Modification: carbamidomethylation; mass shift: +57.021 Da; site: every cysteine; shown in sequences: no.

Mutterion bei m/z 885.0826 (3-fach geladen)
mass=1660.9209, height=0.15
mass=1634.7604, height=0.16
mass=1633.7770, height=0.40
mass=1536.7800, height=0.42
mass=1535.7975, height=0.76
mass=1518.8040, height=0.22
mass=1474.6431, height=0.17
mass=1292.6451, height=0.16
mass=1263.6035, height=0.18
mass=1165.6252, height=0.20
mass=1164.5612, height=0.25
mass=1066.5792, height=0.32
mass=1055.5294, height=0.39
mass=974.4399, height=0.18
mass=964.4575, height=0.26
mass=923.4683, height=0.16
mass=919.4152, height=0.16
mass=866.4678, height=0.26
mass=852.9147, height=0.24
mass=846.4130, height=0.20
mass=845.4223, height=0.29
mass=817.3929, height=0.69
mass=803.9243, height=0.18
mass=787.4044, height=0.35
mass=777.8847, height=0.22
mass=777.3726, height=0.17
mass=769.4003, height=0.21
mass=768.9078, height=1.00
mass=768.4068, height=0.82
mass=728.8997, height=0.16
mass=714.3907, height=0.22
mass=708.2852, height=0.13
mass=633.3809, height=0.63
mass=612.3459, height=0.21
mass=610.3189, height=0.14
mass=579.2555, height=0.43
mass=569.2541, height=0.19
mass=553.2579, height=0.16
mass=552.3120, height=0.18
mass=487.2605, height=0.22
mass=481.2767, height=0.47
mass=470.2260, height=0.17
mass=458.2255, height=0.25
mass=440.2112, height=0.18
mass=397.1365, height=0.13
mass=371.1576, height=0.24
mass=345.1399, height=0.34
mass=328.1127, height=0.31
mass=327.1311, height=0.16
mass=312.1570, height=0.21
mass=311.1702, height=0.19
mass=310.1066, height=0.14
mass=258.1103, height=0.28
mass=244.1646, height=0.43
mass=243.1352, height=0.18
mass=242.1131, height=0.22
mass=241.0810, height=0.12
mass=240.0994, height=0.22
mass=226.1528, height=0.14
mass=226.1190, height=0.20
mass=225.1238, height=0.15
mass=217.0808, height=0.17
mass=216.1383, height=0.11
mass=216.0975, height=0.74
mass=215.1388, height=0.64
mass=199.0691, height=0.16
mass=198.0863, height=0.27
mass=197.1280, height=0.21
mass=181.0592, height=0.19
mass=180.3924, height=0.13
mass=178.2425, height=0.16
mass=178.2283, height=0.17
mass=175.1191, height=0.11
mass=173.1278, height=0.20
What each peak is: 244.1646 [y2 +PK], 579.2555 [y5 +PAS[Phospho]], 708.2852 [y6 +E], 964.4575 [y8 +KQ], 1164.5612 [y10 +TV], 1633.7770 [y15], 817.3929 [y15++], 852.9147 [y16++ +A], 243.1352 [b2 +EL], 458.2255 [b4 +SQ], 226.1528 [y2-H2O], 481.2767 [y5-H3PO4], 610.3189 [y6-H3PO4], 866.4678 [y8-H3PO4], 1066.5792 [y10-H3PO4], 1535.7975 [y15-H3PO4], 768.4068 [y15-H3PO4++], 803.9243 [y16-H3PO4++], 225.1238 [b2-H2O], 312.1570 [b3-H2O], 440.2112 [b4-H2O], 569.2541 [b5-H2O], 215.1388 [a2], 226.1190 [internal-APG], 242.1131 [internal-PGS], 327.1311 [internal-SQE-H2O], 345.1399 [internal-SQE], 371.1576 [internal-PGSE], 470.2260 [internal-PGSEV], 768.9078 [y15-H3PO4++ isotope]
ID: ELSQESSSTAPGSEVTVKQEPAS[Phospho]PK
Assignment confidence: probable, 90%
PTMs: phosphorylation on S23; Formula: C107H178N29O47P; Share of listed intensity explained: 51%; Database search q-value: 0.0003; From protein: Nuclear receptor coactivator 2 (Ncoa2, Q61026); Species: Mus musculus; Precursor neutral mass: 2652.226 Da

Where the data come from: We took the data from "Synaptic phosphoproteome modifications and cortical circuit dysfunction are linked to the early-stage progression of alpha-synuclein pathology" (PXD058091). The sample under study is from Mus musculus. Conditions of this sample: strain: C57; material: sensorimotor cortex homogenate; treatment: alpha-synuclein preformed fibrils; time: 3 months post-injection; extract: phosphopeptide enrichment (PolyMAC). Proteins were subjected to digestion with trypsin. Fragment spectra were generated by HCD and measured on Orbitrap Fusion Lumos.